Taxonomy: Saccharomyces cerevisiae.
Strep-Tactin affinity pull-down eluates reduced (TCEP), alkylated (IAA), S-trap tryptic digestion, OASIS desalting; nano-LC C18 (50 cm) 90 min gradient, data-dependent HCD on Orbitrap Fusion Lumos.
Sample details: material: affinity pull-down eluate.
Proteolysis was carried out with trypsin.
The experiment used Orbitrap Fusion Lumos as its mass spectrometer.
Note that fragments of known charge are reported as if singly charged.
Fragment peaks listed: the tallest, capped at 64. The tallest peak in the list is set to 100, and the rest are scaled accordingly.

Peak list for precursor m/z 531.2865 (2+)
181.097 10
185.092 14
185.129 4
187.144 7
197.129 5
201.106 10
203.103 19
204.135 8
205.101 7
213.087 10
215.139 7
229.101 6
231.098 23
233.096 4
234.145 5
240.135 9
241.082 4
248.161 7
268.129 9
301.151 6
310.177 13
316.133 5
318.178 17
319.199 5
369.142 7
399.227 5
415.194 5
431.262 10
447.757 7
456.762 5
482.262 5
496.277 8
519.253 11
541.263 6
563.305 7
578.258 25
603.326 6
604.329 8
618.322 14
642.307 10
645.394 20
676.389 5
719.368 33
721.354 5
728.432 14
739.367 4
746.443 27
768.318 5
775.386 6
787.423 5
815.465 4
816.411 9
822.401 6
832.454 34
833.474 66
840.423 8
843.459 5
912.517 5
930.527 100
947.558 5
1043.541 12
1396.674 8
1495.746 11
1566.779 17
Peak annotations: 204.135 (y(2)); 318.178 (y(3)); 431.262 (y(4)); 645.394 (y(6)); 746.443 (y(7)); 833.474 (y(8)); 930.527 (y(9)); 229.101 (b(2)); 316.133 (b(3)); 301.151 (y(3)-NH3); 728.432 (y(7)-H2O); 815.465 (y(8)-H2O); 912.517 (y(9)-H2O); 456.762 (y(9)-H2O^2); 840.423 (b(8)-H2O); 201.106 (a(2)); 185.092 (int. PS); 187.144 (int. TL-CO); 197.129 (int. TL-H2O); 215.139 (int. TL); 399.227 (int. PSTL)
What it could be: {"MPSTLTINGK": "99%"}
PTMs: none; Chemical formula: C45H80N12O15S; Monoisotopic mass: 1060.5587 Da; Precursor mass error: -0.2 ppm; Bond coverage: 7 of 9; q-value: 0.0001; Species: Saccharomyces cerevisiae; Precursor neutral mass: 1060.558 Da; Order not fixed by the main ion series: L5-T6, G9-K10